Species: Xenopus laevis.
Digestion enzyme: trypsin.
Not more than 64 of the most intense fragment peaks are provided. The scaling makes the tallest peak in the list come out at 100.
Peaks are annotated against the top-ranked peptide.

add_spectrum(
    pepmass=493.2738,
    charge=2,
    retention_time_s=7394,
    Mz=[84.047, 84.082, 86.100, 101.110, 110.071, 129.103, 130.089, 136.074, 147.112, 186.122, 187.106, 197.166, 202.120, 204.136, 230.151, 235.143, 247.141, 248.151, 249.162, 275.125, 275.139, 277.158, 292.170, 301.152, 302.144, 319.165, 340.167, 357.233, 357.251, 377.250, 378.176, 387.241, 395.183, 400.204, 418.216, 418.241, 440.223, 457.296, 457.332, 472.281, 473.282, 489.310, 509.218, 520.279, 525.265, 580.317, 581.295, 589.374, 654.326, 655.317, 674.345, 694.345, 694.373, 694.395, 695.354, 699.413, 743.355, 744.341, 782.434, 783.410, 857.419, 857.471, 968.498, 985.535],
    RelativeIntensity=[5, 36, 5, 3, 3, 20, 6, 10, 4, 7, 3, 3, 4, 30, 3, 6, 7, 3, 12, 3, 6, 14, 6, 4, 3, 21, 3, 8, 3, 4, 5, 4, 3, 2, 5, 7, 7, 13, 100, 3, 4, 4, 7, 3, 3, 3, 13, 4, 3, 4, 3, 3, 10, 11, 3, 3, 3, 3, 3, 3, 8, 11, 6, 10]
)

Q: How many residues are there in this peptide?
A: Length: 8 residues.

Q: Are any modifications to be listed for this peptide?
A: Negative.

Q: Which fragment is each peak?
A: 84.08 [imm. K-NH3] | 86.10 [imm. L/I] | 101.11 [a1] | 129.10 [y1-H2O] | 130.09 [y1-NH3] | 136.07 [imm. Y] | 147.11 [y1] | 186.12 [y2-H2O] | 187.11 [y2-NH3] | 204.14 [y2] | 275.14 [b2-NH3] | 292.17 [b2] | 301.15 [y3-H2O] | 302.14 [y3-NH3] | 319.17 [y3] | 377.25 [a3] | 387.24 [b3-H2O] | 400.20 [y4-H2O] | 418.24 [y4] | 440.22 [internal YIY] | 581.30 [y5] | 694.37 [y6] | 782.43 [b6] | 857.42 [y7] | 985.54 [precursor]

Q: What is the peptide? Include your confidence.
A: KYIYVDGK
How sure: very strong, 99%

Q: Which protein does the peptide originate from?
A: MGC81160 protein (ovos2.L, Q6NRX1), residues 1038 to 1045; number of other genes with the same peptide: 1.